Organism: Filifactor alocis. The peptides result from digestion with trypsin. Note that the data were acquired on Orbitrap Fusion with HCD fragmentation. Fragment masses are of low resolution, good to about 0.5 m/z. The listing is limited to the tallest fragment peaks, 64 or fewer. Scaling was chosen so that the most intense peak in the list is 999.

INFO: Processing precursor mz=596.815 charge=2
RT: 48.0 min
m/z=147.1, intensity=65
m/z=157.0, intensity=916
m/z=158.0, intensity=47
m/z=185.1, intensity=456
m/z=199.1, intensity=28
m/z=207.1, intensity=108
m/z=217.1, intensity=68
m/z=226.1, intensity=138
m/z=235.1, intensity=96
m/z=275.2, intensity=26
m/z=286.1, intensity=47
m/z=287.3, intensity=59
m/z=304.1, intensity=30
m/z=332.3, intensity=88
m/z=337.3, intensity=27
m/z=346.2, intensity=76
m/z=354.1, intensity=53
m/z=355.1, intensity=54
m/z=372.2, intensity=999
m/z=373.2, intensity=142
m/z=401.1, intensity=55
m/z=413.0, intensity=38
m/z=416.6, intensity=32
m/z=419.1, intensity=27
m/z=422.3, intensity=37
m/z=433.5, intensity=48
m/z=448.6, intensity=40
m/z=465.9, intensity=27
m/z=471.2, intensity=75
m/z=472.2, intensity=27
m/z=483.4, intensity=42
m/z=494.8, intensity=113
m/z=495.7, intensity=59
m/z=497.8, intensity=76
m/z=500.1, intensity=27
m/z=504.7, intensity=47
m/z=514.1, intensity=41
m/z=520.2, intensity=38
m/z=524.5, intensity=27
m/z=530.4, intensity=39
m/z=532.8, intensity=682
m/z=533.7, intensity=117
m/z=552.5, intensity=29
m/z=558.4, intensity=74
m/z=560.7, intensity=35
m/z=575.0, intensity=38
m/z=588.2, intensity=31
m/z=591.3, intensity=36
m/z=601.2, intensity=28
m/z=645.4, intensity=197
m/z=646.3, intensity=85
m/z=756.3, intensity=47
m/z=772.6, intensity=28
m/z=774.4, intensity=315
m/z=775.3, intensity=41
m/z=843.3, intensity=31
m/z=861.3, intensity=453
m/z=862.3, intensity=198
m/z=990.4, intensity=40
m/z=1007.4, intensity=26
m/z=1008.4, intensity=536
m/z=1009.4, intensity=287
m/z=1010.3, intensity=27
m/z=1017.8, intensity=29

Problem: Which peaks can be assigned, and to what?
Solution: 372.2 -> y3, 157.0 -> a2, 1008.4 -> y9, 185.1 -> b2, 861.3 -> y8, 774.4 -> y7, 1009.4 -> y9 13C, 862.3 -> y8 13C, 645.4 -> y6, 373.2 -> y3 13C, 332.3 -> b3, 646.3 -> y6 13C, 471.2 -> y4, 558.4 -> y5, 147.1 -> y1, 401.1 -> b4-18, 355.1 -> y3-17, 756.3 -> y7-18, 775.3 -> y7 13C, 990.4 -> y9-18, 530.4 -> b5-18, 304.1 -> a3, 419.1 -> b4, 472.2 -> y4 13C, 275.2 -> y2

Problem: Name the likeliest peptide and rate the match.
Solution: AIFSESSVPQK (prob. 99%)